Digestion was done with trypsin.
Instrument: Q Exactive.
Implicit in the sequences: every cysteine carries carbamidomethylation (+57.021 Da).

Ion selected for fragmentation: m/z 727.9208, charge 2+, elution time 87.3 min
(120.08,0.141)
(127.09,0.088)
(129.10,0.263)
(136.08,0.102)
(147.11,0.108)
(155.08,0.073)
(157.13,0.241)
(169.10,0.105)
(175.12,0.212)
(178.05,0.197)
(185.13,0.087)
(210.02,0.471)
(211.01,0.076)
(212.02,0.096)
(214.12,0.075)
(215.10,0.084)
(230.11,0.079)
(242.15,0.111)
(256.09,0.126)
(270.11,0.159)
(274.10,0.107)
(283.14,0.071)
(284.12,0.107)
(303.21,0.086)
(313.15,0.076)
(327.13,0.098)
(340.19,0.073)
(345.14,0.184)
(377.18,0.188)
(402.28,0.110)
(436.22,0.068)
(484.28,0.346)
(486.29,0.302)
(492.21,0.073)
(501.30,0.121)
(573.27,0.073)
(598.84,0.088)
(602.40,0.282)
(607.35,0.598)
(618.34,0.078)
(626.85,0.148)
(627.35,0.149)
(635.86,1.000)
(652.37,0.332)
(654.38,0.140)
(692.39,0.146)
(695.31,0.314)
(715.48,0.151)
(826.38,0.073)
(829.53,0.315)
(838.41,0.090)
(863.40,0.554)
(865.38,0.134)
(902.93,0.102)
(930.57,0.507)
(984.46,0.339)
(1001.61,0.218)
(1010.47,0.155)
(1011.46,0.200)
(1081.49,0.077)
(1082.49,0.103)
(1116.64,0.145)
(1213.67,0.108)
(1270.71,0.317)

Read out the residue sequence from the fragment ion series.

The precursor m/z of 727.9208 at charge 2+ translates to a neutral mass of 1453.827 Da.

In the y series, reading runs from the C-terminus and begins at water plus a proton (19.018):
y1 175.12: +156.10 = R
y2 303.21: +128.09 = K
y3 402.28: +99.07 = V
y5 602.40: +200.12 = a gap that may be L/I + S, or T + V (this step gives no order)
y6 715.48: +113.08 = L/I
y7 829.53: +114.05 = N
y8 930.57: +101.04 = T
y9 1001.61: +71.04 = A
y10 1116.64: +115.03 = D
y12 1270.71: +154.07 = a gap that may be G + P (this step gives no order)
Subtracting the last y ion from MH+: 184.12 = a gap that may be A + L/I (this step gives no order)

b series from the N-terminal end, starting value H+ (1.007):
b2 185.13: +184.12 = a gap that may be A + L/I (this step gives no order)
b3 242.15: +57.02 = G

Joining the ladders at b 242.15 and y 1116.64: 97.05 = P

Partial sequence: [gap 184.12]GPDATNL[gap 200.12]VKR. Each L may be isoleucine.

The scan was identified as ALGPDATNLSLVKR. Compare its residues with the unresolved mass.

The gap of 184.12 is AL, calculated 184.121.
The gap of 200.12 is SL, calculated 200.116.
Whole peptide: calculated 1453.825 Da, measured 1453.827.

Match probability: 0.99
Interpreted peaks:
635.86,y12^2+
607.35,y11^2+
930.57,y8
1270.71,y12
829.53,y7
602.40,y5
157.13,a2
1001.61,y9
175.12,y1
270.11,GPD internal
715.48,y6
627.35,y12-17^2+
626.85,y12-18^2+
692.39,y13^2+
1116.64,y10
501.30,y9^2+
242.15,b3
402.28,y3
284.12,PDA internal
598.84,y11-17^2+
127.09,GP-28 internal
185.13,b2
303.21,y2
155.08,GP internal
436.22,b5-18